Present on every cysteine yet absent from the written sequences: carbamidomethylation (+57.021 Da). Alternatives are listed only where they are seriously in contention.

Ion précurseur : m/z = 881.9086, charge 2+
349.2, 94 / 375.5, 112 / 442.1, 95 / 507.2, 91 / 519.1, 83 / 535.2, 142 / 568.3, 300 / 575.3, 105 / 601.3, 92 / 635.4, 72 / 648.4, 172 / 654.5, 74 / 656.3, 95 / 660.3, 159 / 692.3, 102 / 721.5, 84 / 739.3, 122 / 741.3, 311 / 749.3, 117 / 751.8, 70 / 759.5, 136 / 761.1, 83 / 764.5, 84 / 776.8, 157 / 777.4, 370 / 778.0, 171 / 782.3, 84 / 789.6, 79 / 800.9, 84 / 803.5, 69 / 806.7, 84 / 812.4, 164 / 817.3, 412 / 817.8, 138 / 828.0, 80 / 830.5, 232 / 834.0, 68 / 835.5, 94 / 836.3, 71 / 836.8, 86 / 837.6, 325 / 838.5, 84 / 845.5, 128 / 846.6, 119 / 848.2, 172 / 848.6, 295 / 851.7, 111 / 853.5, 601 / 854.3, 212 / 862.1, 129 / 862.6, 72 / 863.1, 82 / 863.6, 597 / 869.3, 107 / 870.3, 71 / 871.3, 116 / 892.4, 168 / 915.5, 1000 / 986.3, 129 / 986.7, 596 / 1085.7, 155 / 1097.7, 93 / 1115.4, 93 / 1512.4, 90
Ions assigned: a4 (349.2), y6 (648.4), b7-H2O (660.3), a8 (749.3), b8-H2O (759.5), b8 (777.4), b9-H2O (830.5), b9 (848.6), y9 (915.5), y10 (986.7), y11 (1085.7), b12-H2O (1097.7)
Possible identities:
#1 DSSSTAEVAPAVNGSQSR (confidence 60%)
#2 another sequence or form (confidence 40%)
Precursor neutral mass: 1761.803 Da

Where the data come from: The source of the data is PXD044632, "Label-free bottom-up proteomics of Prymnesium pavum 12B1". Source organism: Prymnesium parvum. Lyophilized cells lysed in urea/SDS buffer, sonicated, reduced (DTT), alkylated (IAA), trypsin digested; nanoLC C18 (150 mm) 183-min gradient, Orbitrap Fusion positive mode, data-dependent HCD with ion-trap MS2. Experimental condition: strain: 12B1; material: lyophilized cell pellet; extract: tryptic peptides (urea/SDS lysate). For digestion, trypsin was used. Acquisition details: instrument Orbitrap Fusion, fragmentation CID. Fragment masses are of low resolution, good to about 0.5 m/z.